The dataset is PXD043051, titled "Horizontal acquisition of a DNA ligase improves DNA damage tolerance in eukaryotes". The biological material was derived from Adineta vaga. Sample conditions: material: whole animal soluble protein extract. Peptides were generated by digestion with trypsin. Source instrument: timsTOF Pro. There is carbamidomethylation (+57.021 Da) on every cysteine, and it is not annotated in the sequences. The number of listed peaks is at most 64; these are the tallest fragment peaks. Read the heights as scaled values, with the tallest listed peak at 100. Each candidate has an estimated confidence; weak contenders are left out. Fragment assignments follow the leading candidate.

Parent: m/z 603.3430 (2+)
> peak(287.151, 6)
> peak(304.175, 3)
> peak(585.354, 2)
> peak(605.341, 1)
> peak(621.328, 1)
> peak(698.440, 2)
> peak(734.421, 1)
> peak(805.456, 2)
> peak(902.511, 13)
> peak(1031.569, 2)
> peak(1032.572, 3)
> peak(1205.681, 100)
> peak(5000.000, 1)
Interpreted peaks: y5 (621.328) | y6 +L (734.421) | y7 +A (805.456) | y8 +P (902.511) | b2 +FR (304.175) | b5 +PAL (585.354) | b6 +I (698.440) | b9 +FAD (1031.569) | b2-NH3 (287.151) | prec (1205.681)
Best match: FRPALIFADR
Certainty: confident, 99%
Elemental formula: C57H88N16O13
Monoisotopic mass: 1204.6717 Da
Mass error: -0.2 ppm
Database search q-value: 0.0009
Residues the ladder does not order: F1-R2, F7-D9